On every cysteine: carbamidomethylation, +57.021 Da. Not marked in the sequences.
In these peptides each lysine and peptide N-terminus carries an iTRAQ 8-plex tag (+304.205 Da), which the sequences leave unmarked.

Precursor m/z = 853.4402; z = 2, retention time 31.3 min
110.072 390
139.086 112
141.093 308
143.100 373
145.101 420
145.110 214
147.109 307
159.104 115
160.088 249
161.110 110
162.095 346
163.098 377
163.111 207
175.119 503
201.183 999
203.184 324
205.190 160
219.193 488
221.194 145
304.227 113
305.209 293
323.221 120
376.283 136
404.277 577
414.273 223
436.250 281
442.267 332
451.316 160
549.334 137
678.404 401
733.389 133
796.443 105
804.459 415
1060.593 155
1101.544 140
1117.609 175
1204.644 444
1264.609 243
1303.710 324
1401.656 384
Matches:
#1 HYQINQQWER - 90%
Monoisotopic mass: 1704.8639 Da | Intensity explained: 17% | Protein: Fibronectin (FN1, P02751) | Measured neutral mass: 1704.866 Da | Residues whose order the peaks leave open: I4-E9
Fragment matches: 175.12 (y1) | 110.07 (imm H) | 442.27 (b1) | 1264.61 (y9) | 414.27 (a1) | 1101.54 (y8) | 733.39 (b3)

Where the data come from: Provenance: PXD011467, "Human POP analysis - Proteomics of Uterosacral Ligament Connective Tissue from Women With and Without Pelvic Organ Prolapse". The sample derives from Homo sapiens. Sample details: material: uterosacral ligament connective tissue. The proteins were cleaved with trypsin. Instrument = Q Exactive.